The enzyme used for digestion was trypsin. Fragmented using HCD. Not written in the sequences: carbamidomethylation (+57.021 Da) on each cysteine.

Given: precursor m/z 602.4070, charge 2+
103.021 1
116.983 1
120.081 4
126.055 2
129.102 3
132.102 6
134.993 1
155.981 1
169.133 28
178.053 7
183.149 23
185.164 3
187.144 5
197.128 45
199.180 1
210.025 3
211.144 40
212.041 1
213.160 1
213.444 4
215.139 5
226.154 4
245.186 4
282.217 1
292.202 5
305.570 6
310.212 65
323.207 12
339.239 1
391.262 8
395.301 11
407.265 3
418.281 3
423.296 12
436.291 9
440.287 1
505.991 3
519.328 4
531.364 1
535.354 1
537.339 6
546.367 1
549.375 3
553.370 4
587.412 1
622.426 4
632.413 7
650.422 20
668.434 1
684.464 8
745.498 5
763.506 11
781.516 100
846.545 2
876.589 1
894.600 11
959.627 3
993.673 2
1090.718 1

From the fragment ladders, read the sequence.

Since the precursor at m/z 602.4070 has charge 2+, its neutral mass is 1202.799 Da.

From a start of water plus a proton (19.018), the y ions read from the C-terminal end:
y1 132.102: +113.084 = L/I
y2 245.186: +113.084 = L/I
y? 587.412: +342.226 = unidentified residues
y? 684.464: +97.052 = P
y? 781.516: +97.052 = P
y? 894.600: +113.084 = L/I
y? 993.673: +99.073 = V
y? 1090.718: +97.045 = P
Final y -> MH+: 113.09 = L/I

Here is the b series, read from the N-terminus and starting from a proton (1.007):
b2 211.144: +210.137 = a gap that could be L/I + P
b3 310.212: +99.068 = V
b4 423.296: +113.084 = L/I
b? 745.498: +322.202 = unidentified residues
b? 959.627: +214.129 = a gap that could be L/I + T
The gap from the last b ion to the whole peptide (MH+, less water) is 226.17, which corresponds to possibly L/I + L/I

Between the cleavages of b 745.498 and y 587.412, by the precursor mass: 128.10 = K

Together the steps give LPVLPPK[214.129 Da]LL, with each open stretch written as its mass. Each L may be isoleucine.

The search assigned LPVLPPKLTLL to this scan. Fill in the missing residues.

Gap 214.129 -> LT (214.132)
The peptide's calculated mass is 1202.800 Da.

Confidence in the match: near certain
Fragment assignments: 781.516: y7 | 310.212: b3 | 197.128: internal PV | 211.144: b2 | 169.133: internal PV-28 | 183.149: a2 | 650.422: internal PPKLTL | 423.296: b4 | 323.207: internal PPK | 894.600: y8 | 395.301: a4 | 763.506: y7-18 | 436.291: internal LPPK | 391.262: y7^2+ | 684.464: y6 | 632.413: internal PVLPPK | 537.339: internal PPKLT | 132.102: y1 | 215.139: internal LT | 745.498: b7 | 292.202: b3-18 | 187.144: internal LT-28 | 553.370: internal PKLTL | 226.154: internal PK | 245.186: y2 | 959.627: b9 | 407.265: internal PVLP | 185.164: internal VL-28 | 993.673: y9 | 282.217: a3 | 587.412: y5 | 1090.718: y10 | 876.589: y8-18 | 440.287: internal PKLT | 339.239: internal PKL | 213.160: internal VL